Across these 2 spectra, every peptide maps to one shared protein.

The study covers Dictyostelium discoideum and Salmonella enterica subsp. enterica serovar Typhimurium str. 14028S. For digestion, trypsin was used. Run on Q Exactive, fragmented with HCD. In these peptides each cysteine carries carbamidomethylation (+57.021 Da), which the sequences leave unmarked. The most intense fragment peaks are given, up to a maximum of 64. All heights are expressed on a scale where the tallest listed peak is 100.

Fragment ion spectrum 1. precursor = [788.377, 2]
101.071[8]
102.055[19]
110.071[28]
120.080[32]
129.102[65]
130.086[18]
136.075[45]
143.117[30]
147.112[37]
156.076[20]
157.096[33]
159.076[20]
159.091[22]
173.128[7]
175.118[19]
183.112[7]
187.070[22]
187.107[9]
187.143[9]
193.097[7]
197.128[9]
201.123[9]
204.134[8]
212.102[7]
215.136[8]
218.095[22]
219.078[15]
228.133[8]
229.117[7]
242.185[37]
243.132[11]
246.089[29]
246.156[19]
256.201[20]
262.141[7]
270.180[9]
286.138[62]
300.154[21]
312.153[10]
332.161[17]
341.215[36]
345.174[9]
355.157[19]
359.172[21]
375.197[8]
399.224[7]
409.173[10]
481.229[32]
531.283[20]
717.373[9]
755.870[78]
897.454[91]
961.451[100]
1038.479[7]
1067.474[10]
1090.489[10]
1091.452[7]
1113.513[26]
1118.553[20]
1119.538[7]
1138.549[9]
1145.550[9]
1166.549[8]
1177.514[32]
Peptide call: VGELSEPM(ox)WGVEAR (firm)
Interpreted peaks:
101.071[8] <n/a>
102.055[19] <Imm-E>
110.071[28] <n/a>
120.080[32] <n/a>
129.102[65] <a2>
130.086[18] <n/a>
136.075[45] <n/a>
143.117[30] <n/a>
147.112[37] <n/a>
156.076[20] <n/a>
157.096[33] <b2>
159.076[20] <n/a>
159.091[22] <Imm-W>
173.128[7] <n/a>
175.118[19] <y1>
183.112[7] <n/a>
187.070[22] <n/a>
187.107[9] <n/a>
187.143[9] <n/a>
193.097[7] <n/a>
197.128[9] <n/a>
201.123[9] <n/a>
204.134[8] <n/a>
212.102[7] <n/a>
215.136[8] <n/a>
218.095[22] <n/a>
219.078[15] <n/a>
228.133[8] <n/a>
229.117[7] <n/a>
242.185[37] <n/a>
243.132[11] <n/a>
246.089[29] <n/a>
246.156[19] <y2>
256.201[20] <n/a>
262.141[7] <n/a>
270.180[9] <n/a>
286.138[62] <b3>
300.154[21] <int. GEL>
312.153[10] <n/a>
332.161[17] <n/a>
341.215[36] <n/a>
345.174[9] <n/a>
355.157[19] <n/a>
359.172[21] <n/a>
375.197[8] <y3>
399.224[7] <b4>
409.173[10] <n/a>
481.229[32] <y8(2+)>
531.283[20] <y5>
717.373[9] <y6>
755.870[78] <n/a>
897.454[91] <y8-CH4SO>
961.451[100] <y8>
1038.479[7] <b10-CH4SO>
1067.474[10] <n/a>
1090.489[10] <y9>
1091.452[7] <n/a>
1113.513[26] <n/a>
1118.553[20] <n/a>
1119.538[7] <n/a>
1138.549[9] <n/a>
1145.550[9] <n/a>
1166.549[8] <n/a>
1177.514[32] <y10>

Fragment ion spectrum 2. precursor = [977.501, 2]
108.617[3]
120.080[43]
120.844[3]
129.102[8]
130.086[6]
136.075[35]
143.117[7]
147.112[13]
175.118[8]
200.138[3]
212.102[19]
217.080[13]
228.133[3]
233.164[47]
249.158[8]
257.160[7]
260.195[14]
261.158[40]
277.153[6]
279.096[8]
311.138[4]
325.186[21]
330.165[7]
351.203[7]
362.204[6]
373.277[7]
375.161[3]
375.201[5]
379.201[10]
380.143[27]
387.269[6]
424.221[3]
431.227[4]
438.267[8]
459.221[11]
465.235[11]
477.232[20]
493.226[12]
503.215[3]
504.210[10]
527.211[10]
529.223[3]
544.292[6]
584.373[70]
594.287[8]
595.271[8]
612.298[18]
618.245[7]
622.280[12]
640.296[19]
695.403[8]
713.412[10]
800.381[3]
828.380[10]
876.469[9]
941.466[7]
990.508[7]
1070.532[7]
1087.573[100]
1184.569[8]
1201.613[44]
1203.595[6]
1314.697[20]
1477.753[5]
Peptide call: FLTDYINPNYQ(deam)PNIIK (firm)
Interpreted peaks:
108.617[3] <n/a>
120.080[43] <Imm-F>
120.844[3] <n/a>
129.102[8] <y1-H2O>
130.086[6] <y1-NH3>
136.075[35] <Imm-Y>
143.117[7] <n/a>
147.112[13] <y1>
175.118[8] <n/a>
200.138[3] <int. IN-CO>
212.102[19] <int. NP>
217.080[13] <int. TD>
228.133[3] <int. IN>
233.164[47] <a2>
249.158[8] <int. YI-CO>
257.160[7] <n/a>
260.195[14] <y2>
261.158[40] <b2>
277.153[6] <int. YI>
279.096[8] <int. DY>
311.138[4] <n/a>
325.186[21] <int. INP>
330.165[7] <int. LTD>
351.203[7] <n/a>
362.204[6] <b3>
373.277[7] <y3>
375.161[3] <n/a>
375.201[5] <n/a>
379.201[10] <n/a>
380.143[27] <int. TDY>
387.269[6] <n/a>
424.221[3] <n/a>
431.227[4] <n/a>
438.267[8] <int. PNII>
459.221[11] <b4-H2O>
465.235[11] <n/a>
477.232[20] <b4>
493.226[12] <int. LTDY>
503.215[3] <n/a>
504.210[10] <n/a>
527.211[10] <n/a>
529.223[3] <n/a>
544.292[6] <y9(2+)>
584.373[70] <y5>
594.287[8] <n/a>
595.271[8] <n/a>
612.298[18] <a5>
618.245[7] <n/a>
622.280[12] <b5-H2O>
640.296[19] <b5>
695.403[8] <n/a>
713.412[10] <y6>
800.381[3] <n/a>
828.380[10] <n/a>
876.469[9] <y7>
941.466[7] <n/a>
990.508[7] <y8>
1070.532[7] <y9-NH3>
1087.573[100] <y9>
1184.569[8] <n/a>
1201.613[44] <y10>
1203.595[6] <n/a>
1314.697[20] <y11>
1477.753[5] <y12>

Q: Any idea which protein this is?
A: Beta-ureidopropionase (pyd3, Q964D8, Dictyostelium discoideum).

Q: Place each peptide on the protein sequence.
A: VGELSEPMWGVEAR (263-276), FLTDYINPNYQPNIIK (371-386).

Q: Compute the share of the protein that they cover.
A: 30 of the 391 residues, or 8%.